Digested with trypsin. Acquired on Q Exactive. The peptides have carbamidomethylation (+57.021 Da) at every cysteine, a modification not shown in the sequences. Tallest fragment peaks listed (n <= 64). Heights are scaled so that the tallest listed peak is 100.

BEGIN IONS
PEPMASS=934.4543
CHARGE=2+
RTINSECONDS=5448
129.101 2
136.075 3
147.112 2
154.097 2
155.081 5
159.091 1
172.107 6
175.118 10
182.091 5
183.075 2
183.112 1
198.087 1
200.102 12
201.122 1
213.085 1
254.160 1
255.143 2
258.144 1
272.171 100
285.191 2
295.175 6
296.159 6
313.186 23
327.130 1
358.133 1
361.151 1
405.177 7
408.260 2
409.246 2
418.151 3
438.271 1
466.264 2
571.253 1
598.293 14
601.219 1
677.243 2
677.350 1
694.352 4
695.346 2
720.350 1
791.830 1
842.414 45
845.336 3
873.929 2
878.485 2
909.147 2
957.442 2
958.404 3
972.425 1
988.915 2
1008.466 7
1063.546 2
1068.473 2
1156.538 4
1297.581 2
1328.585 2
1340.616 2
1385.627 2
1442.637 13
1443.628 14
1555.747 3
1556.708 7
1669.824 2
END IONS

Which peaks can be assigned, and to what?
{"172.107": "a2+", "175.118": "y1+", "182.091": "b2-H2O+", "183.075": "b2-NH3+", "200.102": "b2+", "213.085": "internal DP", "254.160": "y2-H2O+", "255.143": "y2-NH3+", "272.171": "y2+", "285.191": "a3+", "295.175": "b3-H2O+", "296.159": "b3-NH3+", "313.186": "b3+", "327.130": "internal PND", "408.260": "b4-H2O+", "409.246": "b4-NH3+", "466.264": "b5-NH3+", "571.253": "internal PFPND", "598.293": "y5+", "694.352": "b8-H2O+", "842.414": "y7+", "957.442": "y8+", "1008.466": "b11-H2O+", "1068.473": "y9-NH3+", "1156.538": "y10+", "1328.585": "y12+", "1442.637": "y14+", "1443.628": "y14+ iso1"}

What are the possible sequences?
1. QALLGGGDAQDPFPNDPR 0.99

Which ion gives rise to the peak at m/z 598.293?
m/z 598.293 is labelled y5+, which refers to the last 5 residues (PNDPR), charge 1+.

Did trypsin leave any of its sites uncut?
None.

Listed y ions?
y1, y2, y5, y7, y8, y10, y12 and y14.

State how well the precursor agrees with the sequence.
Referenced to the computed m/z of 934.4503, the error is +4.3 ppm.